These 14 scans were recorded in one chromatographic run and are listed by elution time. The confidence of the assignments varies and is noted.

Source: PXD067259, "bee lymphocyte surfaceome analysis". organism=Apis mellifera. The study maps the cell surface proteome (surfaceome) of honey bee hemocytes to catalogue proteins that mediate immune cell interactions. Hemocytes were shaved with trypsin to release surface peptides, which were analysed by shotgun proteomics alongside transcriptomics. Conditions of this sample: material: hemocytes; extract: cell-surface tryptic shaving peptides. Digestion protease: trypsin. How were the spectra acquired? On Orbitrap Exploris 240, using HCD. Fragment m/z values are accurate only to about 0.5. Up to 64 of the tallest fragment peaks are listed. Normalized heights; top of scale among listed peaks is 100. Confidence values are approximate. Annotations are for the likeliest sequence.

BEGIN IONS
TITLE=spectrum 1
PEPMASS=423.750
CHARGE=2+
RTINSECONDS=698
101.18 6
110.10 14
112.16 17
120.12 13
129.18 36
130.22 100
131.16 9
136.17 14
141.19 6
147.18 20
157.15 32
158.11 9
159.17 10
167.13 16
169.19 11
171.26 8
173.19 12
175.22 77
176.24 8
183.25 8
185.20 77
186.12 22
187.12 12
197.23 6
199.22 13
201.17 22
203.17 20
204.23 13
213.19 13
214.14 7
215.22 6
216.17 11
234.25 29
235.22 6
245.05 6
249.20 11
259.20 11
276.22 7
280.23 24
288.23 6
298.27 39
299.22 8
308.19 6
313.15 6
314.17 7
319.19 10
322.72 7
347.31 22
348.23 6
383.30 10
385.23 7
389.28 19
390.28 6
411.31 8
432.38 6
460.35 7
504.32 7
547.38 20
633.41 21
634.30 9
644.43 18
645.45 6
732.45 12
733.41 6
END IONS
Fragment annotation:
129.18: y1-H2O
147.18: y1
175.22: a2
185.20: b2-H2O
203.17: b2
216.17: y2-H2O
234.25: y2
322.72: y6^2+
347.31: y3
460.35: y4
547.38: y5
644.43: y6
645.45: y6 13C
Plausible peptides:
1) TTPSIISK - probable, 95%

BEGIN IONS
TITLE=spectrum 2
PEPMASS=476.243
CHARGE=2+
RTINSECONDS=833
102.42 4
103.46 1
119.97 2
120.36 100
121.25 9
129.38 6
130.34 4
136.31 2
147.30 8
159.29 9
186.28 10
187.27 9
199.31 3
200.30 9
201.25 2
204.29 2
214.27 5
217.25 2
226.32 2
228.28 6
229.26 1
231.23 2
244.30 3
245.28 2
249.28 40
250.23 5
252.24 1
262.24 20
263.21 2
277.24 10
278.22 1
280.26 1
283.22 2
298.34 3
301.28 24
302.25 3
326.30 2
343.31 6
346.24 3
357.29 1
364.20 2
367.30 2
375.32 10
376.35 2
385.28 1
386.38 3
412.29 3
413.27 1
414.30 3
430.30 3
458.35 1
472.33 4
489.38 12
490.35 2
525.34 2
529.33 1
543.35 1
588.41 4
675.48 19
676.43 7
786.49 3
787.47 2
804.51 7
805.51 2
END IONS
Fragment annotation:
147.30: y1
244.30: y2-H2O
249.28: a2
262.24: y2
277.24: b2
346.24: b3-H2O
375.32: y3
376.35: y3 13C
472.33: y4-NH3
489.38: y4
490.35: y4 13C
588.41: y5
675.48: y6
676.43: y6 13C
786.49: y7-H2O
804.51: y7
805.51: b7
Plausible peptides:
1) FESVNIDK - confident, 98%

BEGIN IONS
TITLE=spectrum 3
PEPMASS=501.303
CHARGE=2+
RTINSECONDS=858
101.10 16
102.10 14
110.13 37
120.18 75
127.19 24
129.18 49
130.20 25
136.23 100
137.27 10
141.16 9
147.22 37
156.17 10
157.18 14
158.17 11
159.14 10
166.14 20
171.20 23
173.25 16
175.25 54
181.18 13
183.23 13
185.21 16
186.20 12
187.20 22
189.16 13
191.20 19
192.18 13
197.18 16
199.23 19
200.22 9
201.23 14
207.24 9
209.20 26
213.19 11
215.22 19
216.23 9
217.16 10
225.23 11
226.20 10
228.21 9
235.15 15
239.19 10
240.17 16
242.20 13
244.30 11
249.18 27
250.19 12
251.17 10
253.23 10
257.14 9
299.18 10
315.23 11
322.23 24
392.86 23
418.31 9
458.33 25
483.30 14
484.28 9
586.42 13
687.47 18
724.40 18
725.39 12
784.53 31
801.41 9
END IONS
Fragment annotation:
129.18: y1-H2O
147.22: y1
173.25: a2
183.23: b2-H2O
201.23: b2
299.18: y3-H2O
784.53: b8
801.41: y8
Plausible peptides:
1) SIEGLKGVAK - unlikely, 35%

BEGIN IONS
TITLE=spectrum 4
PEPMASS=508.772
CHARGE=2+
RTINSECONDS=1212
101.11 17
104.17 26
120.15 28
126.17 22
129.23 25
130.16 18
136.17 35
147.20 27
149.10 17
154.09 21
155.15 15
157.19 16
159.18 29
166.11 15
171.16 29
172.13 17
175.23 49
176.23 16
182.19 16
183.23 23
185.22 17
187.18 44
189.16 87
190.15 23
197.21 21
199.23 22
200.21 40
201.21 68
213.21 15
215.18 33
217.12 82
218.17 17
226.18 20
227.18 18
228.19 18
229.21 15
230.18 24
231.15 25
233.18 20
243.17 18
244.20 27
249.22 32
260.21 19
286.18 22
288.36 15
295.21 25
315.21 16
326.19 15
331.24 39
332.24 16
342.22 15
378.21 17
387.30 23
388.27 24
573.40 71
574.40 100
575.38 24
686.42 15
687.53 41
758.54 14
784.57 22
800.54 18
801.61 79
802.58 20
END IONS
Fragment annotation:
157.19: y1-H2O
175.23: y1
189.16: a2
199.23: b2-H2O
217.12: b2
288.36: y2
331.24: b3
387.30: y3
573.40: y5
686.42: y6
800.54: y7
Plausible peptides:
1) SENLGEVLR - probable, 85%

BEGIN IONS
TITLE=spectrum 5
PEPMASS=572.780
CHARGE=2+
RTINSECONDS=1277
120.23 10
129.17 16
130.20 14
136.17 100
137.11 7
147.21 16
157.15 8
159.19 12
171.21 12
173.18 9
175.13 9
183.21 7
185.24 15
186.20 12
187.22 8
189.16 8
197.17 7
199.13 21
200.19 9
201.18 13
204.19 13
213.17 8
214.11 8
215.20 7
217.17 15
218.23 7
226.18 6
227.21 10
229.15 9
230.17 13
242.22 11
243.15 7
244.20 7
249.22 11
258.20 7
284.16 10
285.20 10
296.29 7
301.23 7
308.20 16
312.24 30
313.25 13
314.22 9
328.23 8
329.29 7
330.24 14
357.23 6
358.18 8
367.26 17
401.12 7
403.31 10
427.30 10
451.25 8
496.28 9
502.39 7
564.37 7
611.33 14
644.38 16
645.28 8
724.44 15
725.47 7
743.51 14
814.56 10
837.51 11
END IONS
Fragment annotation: -
Plausible peptides: unassigned

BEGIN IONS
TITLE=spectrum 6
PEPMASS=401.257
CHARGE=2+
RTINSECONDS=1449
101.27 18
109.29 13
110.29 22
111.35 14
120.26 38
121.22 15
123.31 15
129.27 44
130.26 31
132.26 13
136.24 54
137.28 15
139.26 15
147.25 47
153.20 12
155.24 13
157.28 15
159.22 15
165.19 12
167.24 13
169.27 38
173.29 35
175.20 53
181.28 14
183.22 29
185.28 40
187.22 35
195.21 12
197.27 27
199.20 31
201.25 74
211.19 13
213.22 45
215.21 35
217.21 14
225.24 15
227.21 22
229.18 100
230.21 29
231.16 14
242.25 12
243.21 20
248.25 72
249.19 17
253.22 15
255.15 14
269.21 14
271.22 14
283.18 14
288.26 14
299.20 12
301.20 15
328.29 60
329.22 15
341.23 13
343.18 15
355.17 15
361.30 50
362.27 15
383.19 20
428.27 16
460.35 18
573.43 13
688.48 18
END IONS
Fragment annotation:
147.25: y1
201.25: a2
211.19: b2-H2O
229.18: b2
248.25: y2
361.30: y3
362.27: y3 13C
460.35: y4
573.43: y5
688.48: y6
Plausible peptides:
1) IDLVLTK - probable, 95%

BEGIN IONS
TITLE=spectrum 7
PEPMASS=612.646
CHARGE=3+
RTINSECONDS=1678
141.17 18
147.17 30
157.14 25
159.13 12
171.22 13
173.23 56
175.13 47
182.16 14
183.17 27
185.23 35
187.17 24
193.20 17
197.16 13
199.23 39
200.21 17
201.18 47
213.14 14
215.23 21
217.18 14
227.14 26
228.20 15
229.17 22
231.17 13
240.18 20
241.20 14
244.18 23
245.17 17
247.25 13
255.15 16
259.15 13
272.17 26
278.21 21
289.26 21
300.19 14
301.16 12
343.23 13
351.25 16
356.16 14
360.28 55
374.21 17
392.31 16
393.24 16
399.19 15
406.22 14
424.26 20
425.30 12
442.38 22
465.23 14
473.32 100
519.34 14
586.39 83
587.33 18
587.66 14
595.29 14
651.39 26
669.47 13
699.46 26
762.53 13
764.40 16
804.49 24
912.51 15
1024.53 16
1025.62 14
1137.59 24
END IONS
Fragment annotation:
157.14: y1-H2O
175.13: y1
197.16: b2-NH3
272.17: y2-NH3
289.26: y2
343.23: y3-NH3
351.25: b3
360.28: y3
465.23: b4
473.32: y4
586.39: y5
587.33: y5 13C
651.39: b6
699.46: y6
764.40: b7
1137.59: b10
Plausible peptides:
1) VNHNGEIDEEILIANR - confident, 99%

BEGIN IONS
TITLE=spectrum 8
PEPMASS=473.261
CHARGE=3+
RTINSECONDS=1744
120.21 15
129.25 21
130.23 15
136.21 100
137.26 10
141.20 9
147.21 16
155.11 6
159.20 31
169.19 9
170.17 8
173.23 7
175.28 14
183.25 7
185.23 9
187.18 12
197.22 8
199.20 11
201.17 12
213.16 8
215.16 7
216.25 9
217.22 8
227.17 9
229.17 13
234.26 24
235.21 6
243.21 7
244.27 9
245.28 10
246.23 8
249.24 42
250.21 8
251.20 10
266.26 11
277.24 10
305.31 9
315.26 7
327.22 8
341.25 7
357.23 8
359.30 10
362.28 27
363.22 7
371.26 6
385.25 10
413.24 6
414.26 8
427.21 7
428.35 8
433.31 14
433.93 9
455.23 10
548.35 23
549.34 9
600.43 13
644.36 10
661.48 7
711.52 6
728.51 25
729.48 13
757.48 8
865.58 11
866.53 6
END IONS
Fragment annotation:
129.25: y1-H2O
147.21: y1
159.20: Imm-W
216.25: y2-H2O
234.26: y2
305.31: y3
362.28: y4
363.22: y4 13C
371.26: b3
455.23: b4-NH3
548.35: y5
549.34: y5 13C
644.36: b6
661.48: y6
757.48: b7
Plausible peptides:
1) KIETDGLLWGASK - confident, 99%

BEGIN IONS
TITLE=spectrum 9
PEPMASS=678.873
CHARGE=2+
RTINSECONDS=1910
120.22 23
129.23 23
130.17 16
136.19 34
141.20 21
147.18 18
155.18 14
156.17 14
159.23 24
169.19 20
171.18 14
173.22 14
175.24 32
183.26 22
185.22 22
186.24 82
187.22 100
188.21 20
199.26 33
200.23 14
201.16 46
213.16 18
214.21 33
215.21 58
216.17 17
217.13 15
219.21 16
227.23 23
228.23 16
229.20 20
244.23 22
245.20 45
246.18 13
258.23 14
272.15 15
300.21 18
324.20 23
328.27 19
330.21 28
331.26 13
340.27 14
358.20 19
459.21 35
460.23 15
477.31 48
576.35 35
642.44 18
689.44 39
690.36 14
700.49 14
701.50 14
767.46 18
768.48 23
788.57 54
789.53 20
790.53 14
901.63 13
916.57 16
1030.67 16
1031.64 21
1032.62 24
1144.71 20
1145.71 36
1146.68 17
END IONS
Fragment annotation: -
Plausible peptides: unidentified

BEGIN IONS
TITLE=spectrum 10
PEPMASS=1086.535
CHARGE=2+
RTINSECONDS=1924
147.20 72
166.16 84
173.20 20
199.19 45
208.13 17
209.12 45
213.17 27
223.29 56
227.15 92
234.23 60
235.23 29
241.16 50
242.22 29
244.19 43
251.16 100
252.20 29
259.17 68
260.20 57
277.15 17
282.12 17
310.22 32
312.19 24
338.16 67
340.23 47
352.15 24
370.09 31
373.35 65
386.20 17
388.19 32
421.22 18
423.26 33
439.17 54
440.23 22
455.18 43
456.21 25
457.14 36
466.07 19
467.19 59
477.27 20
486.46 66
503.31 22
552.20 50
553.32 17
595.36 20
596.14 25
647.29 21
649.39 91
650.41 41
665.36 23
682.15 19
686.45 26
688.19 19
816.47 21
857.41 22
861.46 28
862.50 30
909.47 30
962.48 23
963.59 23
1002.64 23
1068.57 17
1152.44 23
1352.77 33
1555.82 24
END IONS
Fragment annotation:
147.20: y1
208.13: b2-H2O
209.12: b2-NH3
338.16: b3-NH3
373.35: y3
466.07: b4-H2O
467.19: b4-NH3
486.46: y4
595.36: b5-H2O
596.14: b5-NH3
682.15: b6-H2O
686.45: y6
909.47: b8-H2O or y16^2+
1002.64: y9
1152.44: b10-H2O
1555.82: b14-H2O
Plausible peptides:
1) QPEEESVQNESNDSIILIK - probable, 90%

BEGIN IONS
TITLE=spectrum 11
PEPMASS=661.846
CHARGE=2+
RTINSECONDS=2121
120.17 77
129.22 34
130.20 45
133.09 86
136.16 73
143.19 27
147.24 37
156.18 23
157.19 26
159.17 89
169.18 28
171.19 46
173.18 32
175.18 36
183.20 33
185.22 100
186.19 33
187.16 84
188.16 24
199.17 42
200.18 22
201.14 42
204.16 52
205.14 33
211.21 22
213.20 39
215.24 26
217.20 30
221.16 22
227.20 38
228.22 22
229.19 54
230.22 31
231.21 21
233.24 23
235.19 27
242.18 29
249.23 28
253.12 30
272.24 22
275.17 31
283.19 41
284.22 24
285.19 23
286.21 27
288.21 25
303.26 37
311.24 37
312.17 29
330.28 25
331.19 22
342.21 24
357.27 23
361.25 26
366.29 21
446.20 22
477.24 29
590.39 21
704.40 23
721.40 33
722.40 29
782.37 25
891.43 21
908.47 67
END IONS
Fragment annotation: -
Plausible peptides: no confident match

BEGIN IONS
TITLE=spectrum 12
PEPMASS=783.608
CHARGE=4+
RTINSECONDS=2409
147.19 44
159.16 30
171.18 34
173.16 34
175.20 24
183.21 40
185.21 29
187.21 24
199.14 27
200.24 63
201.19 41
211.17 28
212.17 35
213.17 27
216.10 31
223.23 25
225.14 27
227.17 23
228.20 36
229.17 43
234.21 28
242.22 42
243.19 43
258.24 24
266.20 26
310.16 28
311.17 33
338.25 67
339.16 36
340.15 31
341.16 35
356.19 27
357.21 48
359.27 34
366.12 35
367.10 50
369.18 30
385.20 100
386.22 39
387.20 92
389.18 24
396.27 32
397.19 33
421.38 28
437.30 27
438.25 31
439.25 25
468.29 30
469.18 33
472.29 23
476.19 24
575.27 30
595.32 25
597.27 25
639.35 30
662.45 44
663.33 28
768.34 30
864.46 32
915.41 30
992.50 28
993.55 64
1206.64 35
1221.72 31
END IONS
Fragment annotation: -
Plausible peptides: unidentified

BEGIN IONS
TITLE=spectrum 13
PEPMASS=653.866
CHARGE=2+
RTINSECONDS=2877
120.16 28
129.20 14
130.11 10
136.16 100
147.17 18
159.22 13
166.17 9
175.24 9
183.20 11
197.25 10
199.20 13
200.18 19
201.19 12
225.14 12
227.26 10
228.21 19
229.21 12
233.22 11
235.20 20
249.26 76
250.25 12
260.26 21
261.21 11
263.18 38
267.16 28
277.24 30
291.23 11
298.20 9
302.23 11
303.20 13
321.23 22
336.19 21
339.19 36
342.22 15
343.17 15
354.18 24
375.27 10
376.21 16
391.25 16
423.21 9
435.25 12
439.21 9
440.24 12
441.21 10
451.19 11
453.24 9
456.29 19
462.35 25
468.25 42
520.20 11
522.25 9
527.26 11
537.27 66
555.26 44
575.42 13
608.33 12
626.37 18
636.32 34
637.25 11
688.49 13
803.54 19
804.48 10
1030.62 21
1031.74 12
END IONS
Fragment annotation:
129.20: y1-H2O
147.17: y1
249.26: a2
260.26: y2
277.24: b2
375.27: y3
391.25: b3
462.35: y4
575.42: y5
688.49: y6
803.54: y7
804.48: y7 13C
1030.62: y9
1031.74: y9 13C
Plausible peptides:
1) YLNIDLISDLK - confident, 99%

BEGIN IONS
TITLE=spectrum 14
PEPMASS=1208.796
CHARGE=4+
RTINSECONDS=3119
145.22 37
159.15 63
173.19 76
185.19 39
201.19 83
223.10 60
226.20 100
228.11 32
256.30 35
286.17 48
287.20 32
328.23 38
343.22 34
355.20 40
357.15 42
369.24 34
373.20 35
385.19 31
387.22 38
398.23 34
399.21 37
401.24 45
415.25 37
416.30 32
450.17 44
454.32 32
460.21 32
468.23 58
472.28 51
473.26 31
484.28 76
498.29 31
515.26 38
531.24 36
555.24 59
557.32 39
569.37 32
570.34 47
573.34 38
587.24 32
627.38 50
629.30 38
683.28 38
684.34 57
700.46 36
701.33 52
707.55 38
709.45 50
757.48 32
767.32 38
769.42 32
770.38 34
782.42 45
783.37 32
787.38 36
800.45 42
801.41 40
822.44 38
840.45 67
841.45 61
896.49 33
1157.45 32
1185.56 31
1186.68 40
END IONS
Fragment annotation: -
Plausible peptides: unknown